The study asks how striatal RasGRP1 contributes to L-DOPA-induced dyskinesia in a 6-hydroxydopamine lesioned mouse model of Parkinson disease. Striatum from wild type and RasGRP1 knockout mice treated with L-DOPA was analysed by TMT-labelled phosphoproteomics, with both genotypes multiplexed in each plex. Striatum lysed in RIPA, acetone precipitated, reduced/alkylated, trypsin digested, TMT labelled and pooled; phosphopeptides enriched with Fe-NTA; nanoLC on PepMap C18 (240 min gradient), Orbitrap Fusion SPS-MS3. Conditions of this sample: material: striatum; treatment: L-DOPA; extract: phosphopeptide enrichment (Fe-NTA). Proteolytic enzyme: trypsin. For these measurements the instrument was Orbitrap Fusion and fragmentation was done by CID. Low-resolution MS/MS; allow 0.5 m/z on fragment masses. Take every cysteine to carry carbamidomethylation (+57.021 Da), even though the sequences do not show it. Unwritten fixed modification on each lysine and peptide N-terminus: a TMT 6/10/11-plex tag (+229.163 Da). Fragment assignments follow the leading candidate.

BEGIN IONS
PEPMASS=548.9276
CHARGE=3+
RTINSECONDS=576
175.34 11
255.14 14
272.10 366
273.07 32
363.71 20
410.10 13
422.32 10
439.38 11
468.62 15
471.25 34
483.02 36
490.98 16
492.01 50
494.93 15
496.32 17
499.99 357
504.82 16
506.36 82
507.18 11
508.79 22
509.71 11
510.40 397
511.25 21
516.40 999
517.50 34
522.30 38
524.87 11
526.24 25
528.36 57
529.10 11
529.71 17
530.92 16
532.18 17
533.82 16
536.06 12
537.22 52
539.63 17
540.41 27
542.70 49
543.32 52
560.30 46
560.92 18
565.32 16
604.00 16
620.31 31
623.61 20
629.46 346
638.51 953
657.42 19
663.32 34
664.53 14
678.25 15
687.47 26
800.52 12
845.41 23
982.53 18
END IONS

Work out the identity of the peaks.
272.10: y2 | 526.24: y4 | 663.32: y5 | 471.25: b3 | 845.41: b7 | 492.01: b8^2 | 560.30: b9^2 | 540.41: b4-18 | 638.51: b11-98^2 | 629.46: a5 | 516.40: p-98^3

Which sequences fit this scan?
SPGSVSTHHSS[+79.9663]PR (prob. 99%)